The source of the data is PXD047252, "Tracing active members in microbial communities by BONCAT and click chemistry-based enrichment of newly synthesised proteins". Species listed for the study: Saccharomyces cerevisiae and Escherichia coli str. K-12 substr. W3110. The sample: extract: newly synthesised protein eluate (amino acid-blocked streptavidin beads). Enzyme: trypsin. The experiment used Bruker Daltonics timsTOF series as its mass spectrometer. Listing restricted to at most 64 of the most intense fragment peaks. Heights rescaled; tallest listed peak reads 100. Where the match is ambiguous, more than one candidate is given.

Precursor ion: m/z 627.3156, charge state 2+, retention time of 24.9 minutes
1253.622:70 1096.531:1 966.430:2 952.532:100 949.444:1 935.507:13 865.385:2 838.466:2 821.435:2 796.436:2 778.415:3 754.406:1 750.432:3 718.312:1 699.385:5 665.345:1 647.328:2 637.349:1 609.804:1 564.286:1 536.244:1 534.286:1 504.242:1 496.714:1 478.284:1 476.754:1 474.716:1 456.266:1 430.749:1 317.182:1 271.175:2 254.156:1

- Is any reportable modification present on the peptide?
  No reportable modification.

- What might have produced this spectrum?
  1. GEDPRYFTLR (99%)

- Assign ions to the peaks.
  m/z 952.532: y7
m/z 1253.622: precursor
m/z 935.507: y7-NH3
m/z 699.385: y5
m/z 966.430: b8
m/z 865.385: b7
m/z 271.175: y2-NH3
m/z 838.466: y6-NH3
m/z 534.286: y8²⁺
m/z 665.345: internal-PRYFT
m/z 474.716: b8-H2O²⁺
m/z 718.312: b6